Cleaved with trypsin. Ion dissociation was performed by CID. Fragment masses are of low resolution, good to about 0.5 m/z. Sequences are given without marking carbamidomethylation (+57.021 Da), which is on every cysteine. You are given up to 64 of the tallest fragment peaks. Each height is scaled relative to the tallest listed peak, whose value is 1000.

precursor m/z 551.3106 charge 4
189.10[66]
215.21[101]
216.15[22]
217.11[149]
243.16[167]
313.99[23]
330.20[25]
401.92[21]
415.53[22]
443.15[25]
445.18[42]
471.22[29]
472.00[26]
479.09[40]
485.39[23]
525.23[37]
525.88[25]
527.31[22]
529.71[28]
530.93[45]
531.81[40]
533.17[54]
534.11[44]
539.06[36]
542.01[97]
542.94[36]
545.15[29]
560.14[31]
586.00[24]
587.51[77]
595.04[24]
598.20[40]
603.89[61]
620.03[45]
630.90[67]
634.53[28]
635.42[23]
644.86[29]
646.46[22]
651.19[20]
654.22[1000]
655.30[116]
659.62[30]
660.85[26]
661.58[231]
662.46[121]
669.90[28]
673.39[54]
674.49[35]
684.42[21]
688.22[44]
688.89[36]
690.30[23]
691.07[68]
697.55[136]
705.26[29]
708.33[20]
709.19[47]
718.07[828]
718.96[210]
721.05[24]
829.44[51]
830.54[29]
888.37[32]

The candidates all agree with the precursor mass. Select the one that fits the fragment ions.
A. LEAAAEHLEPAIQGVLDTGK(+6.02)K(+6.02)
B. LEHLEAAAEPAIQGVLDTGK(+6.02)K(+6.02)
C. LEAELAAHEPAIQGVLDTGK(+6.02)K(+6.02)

Answer: C
Looking at matched b and y ions, we get 13 for A, 13 for B and 16 for C.

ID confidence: 99%
Fragment annotation: a2 at 215.21; b2 at 243.16; b4 at 443.15; y4 at 445.18; y19+++ at 654.22; y6 at 673.39; y8 at 829.44; y8 isotope at 830.54